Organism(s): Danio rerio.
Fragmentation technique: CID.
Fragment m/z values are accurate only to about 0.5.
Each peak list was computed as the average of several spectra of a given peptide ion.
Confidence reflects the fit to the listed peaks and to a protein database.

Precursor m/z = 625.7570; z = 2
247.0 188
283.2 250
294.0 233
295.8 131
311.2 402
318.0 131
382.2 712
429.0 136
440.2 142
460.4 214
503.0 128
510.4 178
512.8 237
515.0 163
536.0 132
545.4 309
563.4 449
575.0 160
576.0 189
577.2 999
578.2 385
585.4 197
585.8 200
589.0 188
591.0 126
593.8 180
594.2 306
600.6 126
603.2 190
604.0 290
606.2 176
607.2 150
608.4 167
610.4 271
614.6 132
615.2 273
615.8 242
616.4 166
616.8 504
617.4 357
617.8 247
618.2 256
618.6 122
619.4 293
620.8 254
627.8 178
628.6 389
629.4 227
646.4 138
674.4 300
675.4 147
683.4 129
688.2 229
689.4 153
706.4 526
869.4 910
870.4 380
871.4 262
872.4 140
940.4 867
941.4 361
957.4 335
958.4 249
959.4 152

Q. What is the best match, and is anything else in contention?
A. M(ox)YAYEPADM(ox)K
Reliability: 99%

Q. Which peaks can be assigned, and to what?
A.
283.2: a2
311.2: b2
382.2: b3
545.4: b4
577.2: y5
578.2: y5 13C
616.8: precursor-H2O²⁺
674.4: b5
675.4: b5 13C
706.4: y6
869.4: y7
870.4: y7 13C
940.4: y8
941.4: y8 13C
957.4: b8
958.4: b8 13C

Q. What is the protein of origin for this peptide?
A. Anterior gradient protein 2 homolog (agr2, Q5RZ65), residues 145 to 154.

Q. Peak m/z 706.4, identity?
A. The ion y6 accounts for m/z 706.4: the last 6 residues (EPADMK), charge 1+.

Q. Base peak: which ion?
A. It is y5 at m/z 577.2: the last 5 residues (PADMK), charge 1+.

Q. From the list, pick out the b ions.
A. b2, b3, b4, b5 and b8.